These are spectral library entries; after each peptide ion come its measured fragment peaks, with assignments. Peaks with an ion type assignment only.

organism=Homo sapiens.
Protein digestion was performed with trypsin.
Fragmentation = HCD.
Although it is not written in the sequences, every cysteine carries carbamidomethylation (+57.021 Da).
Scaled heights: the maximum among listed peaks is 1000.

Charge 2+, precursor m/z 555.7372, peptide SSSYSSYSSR
<peaks>
136.075 | 224 = imm Y
147.076 | 231 = a2+
157.060 | 101 = b2-H2O+
175.071 | 220 = b2+
175.119 | 40 = y1+
223.107 | 277 = int SY-CO
244.092 | 286 = b3-H2O+
251.102 | 119 = int SY
262.103 | 81 = b3+
262.149 | 27 = y2+
320.122 | 47 = int SSY-H2O
338.134 | 28 = int SSY
349.180 | 143 = y3+
407.153 | 37 = b4-H2O+
459.700 | 388 = y8-H2O++
512.248 | 164 = y4+
599.276 | 384 = y5+
668.295 | 79 = y6-H2O+
686.309 | 1000 = y6+
849.370 | 368 = y7+
918.385 | 27 = y8-H2O+
936.403 | 550 = y8+
</peaks>
Reliability: 99%

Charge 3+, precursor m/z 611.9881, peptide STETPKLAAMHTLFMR
<peaks>
143.082 | 206 = int AA
161.092 | 225 = a2+
171.077 | 396 = b2-H2O+
175.119 | 393 = y1+
189.087 | 247 = b2+
226.155 | 437 = int PK
300.119 | 292 = b3-H2O+
339.239 | 146 = int PKL
393.708 | 155 = y6-H2O++
402.713 | 165 = y6++
453.228 | 223 = y3+
481.314 | 200 = int PKLAA
566.314 | 451 = y4+
667.361 | 1000 = y5+
708.387 | 229 = y12++
786.411 | 158 = y6-H2O+
804.421 | 506 = y6+
935.463 | 256 = y7+
1006.498 | 266 = y8+
1077.537 | 454 = y9+
1190.620 | 364 = y10+
</peaks>
Reliability: 99%